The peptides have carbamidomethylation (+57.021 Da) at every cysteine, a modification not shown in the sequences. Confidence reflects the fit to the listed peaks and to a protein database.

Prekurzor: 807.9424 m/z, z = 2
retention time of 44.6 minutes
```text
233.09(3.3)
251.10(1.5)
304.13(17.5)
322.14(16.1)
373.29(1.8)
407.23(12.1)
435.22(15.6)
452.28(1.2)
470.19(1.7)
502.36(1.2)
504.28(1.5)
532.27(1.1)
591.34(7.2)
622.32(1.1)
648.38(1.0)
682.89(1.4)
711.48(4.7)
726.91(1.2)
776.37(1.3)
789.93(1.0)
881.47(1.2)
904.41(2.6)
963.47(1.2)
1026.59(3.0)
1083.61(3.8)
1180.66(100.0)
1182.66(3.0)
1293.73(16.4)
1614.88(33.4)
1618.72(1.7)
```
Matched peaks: y11 (1180.66) | precursor (1614.88) | b3-H2O (304.13) | y12 (1293.73) | b3 (322.14) | b4 (435.22) | a4 (407.23) | y6 (711.48) | y10 (1083.61) | b2-H2O (233.09) | y9 (1026.59) | b9 (904.41) | y3 (373.29) | internal-PGGEE (470.19) | b2 (251.10) | y13++ (682.89) | b5 (532.27)
Assignment: YSALPGGEEPLQILK - 99%
Molecular formula: C74H119N17O23
Theoretical neutral mass: 1613.8665 Da
Mass error: +2.3 ppm
Backbone bonds with an ion: 7 of 14
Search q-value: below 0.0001
Protein match: TonB-dependent transporter Oar-like beta-barrel domain-containing protein (Fjoh_3841, A5FD66)
Location: 565-579
Neutral mass: 1613.870 Da
Residues the ladder does not order: Y1-S2, G7-E9, P10-Q12, I13-K15

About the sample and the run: This one is from Flavobacterium johnsoniae. Protease: trypsin. Measurements were performed with timsTOF Pro as the instrument.